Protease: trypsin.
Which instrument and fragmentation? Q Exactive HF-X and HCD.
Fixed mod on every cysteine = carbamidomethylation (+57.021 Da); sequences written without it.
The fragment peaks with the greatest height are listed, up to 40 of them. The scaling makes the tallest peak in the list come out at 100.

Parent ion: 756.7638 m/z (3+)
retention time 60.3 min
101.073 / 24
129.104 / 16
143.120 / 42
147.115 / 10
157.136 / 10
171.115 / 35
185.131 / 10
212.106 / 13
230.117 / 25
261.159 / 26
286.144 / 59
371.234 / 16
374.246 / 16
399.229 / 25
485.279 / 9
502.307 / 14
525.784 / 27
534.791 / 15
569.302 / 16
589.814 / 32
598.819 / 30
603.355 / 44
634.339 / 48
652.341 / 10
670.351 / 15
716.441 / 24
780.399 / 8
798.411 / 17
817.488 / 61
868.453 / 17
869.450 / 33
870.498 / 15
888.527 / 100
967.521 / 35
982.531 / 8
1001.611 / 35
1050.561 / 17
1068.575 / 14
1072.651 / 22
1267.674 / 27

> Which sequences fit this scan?
AVDLPKEDVTQAIATLTQLNK (confidence 99%)

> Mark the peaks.
ion	m/z
y1	147.12
y2	261.16
y3	374.25
y4	502.31
y5	603.36
y6	716.44
y7	817.49
y8	888.53
y9	1001.61
y10	1072.65
b2	171.12
b3	286.14
b4	399.23
b8	868.45
b9	967.52
b10	1068.58
b10^2+	534.79
b11^2+	598.82
b12	1267.67
b12^2+	634.34
y1-18	129.10
y4-17	485.28
b10-18	1050.56
b10-18^2+	525.78
b11-18^2+	589.81
a2	143.12
a4	371.23
int. AI-28	157.14
int. AI	185.13
int. TQ-18	212.11
int. TQ	230.12
int. PKEDV	569.30
int. PKEDVT	670.35
imm. Q	101.07